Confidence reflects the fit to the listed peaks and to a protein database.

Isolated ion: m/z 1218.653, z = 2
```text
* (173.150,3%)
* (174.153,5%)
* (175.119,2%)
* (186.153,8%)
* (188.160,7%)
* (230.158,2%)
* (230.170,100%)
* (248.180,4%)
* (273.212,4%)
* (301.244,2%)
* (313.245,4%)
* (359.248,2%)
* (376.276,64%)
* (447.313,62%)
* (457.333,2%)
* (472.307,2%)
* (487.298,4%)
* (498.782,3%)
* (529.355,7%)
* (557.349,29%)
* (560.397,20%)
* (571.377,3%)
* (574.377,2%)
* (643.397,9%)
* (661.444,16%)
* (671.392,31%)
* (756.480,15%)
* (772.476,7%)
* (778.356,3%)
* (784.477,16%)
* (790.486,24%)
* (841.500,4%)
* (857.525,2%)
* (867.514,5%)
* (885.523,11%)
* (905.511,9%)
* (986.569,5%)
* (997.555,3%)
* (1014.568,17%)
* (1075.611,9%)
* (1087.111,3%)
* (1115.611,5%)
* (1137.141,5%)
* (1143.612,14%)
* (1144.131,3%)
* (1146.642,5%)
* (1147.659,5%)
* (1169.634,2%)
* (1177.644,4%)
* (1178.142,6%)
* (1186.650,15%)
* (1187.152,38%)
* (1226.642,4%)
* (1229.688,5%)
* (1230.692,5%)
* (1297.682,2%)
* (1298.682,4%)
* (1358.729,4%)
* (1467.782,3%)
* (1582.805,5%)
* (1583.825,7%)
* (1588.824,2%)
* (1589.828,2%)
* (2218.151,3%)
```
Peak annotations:
  376.276 y1
  447.313 y2
  560.397 y3
  661.444 y4
  790.486 y5
  905.511 y6
  1075.611 y8
  557.349 b2
  671.392 b3
  784.477 b4
  885.523 b5
  1014.568 b6
  1143.612 b7
  359.248 y1-NH3
  772.476 y5-H2O
  1229.688 y10-CH4SO
  1358.729 y11-CH4SO
  1588.824 y13-CH4SO
  867.514 b5-H2O
  1226.642 b8-CH4SO
  1297.682 b9-CH4SO
  1467.782 b11-CH4SO
  301.244 a1
  529.355 a2
  643.397 a3
  756.480 a4
  857.525 a5
  986.569 a6
  1115.611 a7
  1186.650 p-CH4SO++
  230.170 cleaved tag
  1187.152 p-CH4SO++ isotope
  1230.692 y10-CH4SO isotope
  1589.828 y13-CH4SO isotope
Interpretation: [TMT6plex]-VK[Succinyl]NLTEEM[Oxidation]AGLDETIAK[TMT6plex] (strong, 90%)
Modified residues: a TMT 6/10/11-plex tag on the N-terminus, succinylation on K2, oxidation on M8 and a TMT 6/10/11-plex tag on K17; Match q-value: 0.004; Neutral mass: 2435.291 Da

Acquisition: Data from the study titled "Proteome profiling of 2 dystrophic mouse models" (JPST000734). The sample under study is from Mus musculus. Conditions of this sample: strain: C57BL/6 background; material: tibialis anterior muscle; health: mixed: healthy and Duchenne muscular dystrophy models; time: 16 weeks of age; multiplexed genotypes: wild type, mdx, mdx52 (3 mice each); fraction: IEF fraction 12. Digestion was done with trypsin. Instrument: Q Exactive (fragmentation by HCD).